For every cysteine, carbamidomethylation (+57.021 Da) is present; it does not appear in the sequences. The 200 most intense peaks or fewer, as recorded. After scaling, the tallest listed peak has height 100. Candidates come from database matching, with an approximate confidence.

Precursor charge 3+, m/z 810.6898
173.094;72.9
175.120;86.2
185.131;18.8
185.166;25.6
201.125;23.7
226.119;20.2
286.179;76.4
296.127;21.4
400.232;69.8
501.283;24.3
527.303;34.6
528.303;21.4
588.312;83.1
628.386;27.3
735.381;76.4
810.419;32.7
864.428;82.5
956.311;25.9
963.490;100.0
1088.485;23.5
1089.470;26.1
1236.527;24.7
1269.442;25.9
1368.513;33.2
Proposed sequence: SDHCEPDDPSEVVVEFSTPAGR
Probability: 90%
Competing matches: none
Explained intensity: 59%
Bonds covered: 10 of 21
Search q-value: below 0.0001
Stretches of unproven order: S1-D8, P9-E11, P19-G21
Fragment ions:
175.12	y1
226.12	int(PAG)
400.23	y4
501.28	y5
588.31	y6
735.38	y7
864.43	y8
956.31	b8
963.49	y9
1269.44	b11
1368.51	b12

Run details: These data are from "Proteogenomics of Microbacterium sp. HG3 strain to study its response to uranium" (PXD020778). Species: Microbacterium sp. Peptides were produced with trypsin as the protease. Instrument | Q Exactive HF.